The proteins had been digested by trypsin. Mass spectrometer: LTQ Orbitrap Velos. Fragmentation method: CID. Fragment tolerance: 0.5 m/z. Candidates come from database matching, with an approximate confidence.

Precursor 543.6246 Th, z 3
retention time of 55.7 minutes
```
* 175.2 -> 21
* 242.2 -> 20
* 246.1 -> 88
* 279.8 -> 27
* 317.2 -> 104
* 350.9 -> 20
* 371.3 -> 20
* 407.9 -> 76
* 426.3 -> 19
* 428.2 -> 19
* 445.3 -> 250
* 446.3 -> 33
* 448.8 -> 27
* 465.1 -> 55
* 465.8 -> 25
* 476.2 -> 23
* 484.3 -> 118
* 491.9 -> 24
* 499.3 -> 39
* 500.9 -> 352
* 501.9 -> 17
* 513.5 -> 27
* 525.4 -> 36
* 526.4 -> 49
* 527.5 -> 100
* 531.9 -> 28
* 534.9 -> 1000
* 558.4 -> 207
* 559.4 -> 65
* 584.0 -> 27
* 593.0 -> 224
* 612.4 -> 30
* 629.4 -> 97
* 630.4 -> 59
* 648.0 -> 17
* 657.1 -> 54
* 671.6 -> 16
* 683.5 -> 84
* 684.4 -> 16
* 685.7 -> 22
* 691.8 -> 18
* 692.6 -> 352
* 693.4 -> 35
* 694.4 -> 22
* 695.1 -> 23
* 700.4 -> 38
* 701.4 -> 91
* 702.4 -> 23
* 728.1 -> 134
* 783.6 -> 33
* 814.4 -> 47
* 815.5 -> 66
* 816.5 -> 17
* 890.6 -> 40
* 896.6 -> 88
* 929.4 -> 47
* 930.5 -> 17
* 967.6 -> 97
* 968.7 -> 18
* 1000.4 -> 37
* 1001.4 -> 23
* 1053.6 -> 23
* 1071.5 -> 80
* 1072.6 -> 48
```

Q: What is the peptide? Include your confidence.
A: {"LQTDTAALDAALQAAR": "99%"}

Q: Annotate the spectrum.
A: y1 +R at 175.2 | y2 +A at 246.1 | y3 +A at 317.2 | y4 +Q at 445.3 | y5 +L at 558.4 | y5++ at 279.8 | y6 +A at 629.4 | y7 +A at 700.4 | y7++ at 350.9 | y8 +D at 815.5 | b2 +LQ at 242.2 | b7 at 701.4 | b8 +L at 814.4 | b8++ at 407.9 | b9 +D at 929.4 | b11 +AA at 1071.5 | b12++ +L at 593.0 | b13++ +Q at 657.1 | b14++ +A at 692.6 | b15++ +A at 728.1 | b11-H2O++ or y11-NH3++ at 527.5 | y4 13C at 446.3 | b7 13C at 702.4 | y8 13C at 816.5 | b9 13C at 930.5 | b11 13C at 1072.6

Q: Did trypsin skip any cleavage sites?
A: No site was missed.

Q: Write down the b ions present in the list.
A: b2, b7, b8, b9, b11, b12, b13, b14 and b15.

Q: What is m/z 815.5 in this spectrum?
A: m/z 815.5 is due to y8, that is, the last 8 residues (DAALQAAR), charge 1+.

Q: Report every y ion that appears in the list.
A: y1, y2, y3, y4, y5, y6, y7 and y8.